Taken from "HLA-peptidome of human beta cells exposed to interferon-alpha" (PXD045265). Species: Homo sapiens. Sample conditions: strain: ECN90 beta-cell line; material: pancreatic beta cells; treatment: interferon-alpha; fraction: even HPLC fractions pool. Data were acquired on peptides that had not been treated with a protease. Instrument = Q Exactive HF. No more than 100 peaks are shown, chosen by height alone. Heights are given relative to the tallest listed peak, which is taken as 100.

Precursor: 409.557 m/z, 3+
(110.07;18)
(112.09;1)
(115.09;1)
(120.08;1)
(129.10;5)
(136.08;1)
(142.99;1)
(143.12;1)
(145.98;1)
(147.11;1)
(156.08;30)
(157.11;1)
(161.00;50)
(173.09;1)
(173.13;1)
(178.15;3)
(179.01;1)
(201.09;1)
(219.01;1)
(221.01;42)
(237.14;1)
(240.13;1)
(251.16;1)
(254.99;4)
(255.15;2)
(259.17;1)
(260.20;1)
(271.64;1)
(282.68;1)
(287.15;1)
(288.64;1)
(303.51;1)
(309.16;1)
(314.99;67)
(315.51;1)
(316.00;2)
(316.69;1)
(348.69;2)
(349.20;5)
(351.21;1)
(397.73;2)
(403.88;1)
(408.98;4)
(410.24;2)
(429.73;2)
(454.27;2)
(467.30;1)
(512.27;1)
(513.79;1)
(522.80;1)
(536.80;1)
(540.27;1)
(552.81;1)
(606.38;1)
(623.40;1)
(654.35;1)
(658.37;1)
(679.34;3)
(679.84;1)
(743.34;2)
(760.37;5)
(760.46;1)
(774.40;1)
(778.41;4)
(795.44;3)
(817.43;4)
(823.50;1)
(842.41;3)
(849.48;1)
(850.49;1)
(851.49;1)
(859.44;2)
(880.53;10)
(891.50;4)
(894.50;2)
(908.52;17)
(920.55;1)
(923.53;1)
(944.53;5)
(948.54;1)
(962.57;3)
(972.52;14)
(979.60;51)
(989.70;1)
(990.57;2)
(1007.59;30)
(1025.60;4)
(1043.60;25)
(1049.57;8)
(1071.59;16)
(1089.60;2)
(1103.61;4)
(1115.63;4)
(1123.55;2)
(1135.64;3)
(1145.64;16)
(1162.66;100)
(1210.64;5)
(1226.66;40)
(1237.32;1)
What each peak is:
156.08,y1 +H
255.15,y2 +V
467.30,y4 +VL
623.40,y5 +R
760.46,y6 +H
923.53,y7 +Y
760.37,b5
859.44,b6 +V
972.52,b7 +L
1071.59,b8 +V
237.14,y2-H2O
606.38,y5-NH3
540.27,b4-CH4SO
743.34,b5-NH3
795.44,b6-CH4SO
842.41,b6-NH3
908.52,b7-CH4SO
1007.59,b8-CH4SO
944.53,a7
1043.60,a8
403.88,precursor-NH3^3
1226.66,precursor
110.07,immonium H
112.09,immonium R-NH3
136.08,immonium Y
Rank 1: RM(ox)YHRVLVH (fairly confident)
Mods: oxidation on M2 | Theoretical neutral mass: 1225.6502 Da | Explained intensity: 33% | Bonds covered: 7 of 8 | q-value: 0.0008 | From protein: Probable ATP-dependent RNA helicase DDX60-like (DDX60L, Q5H9U9) | Residues: 273-281 | Observed mass: 1225.649 Da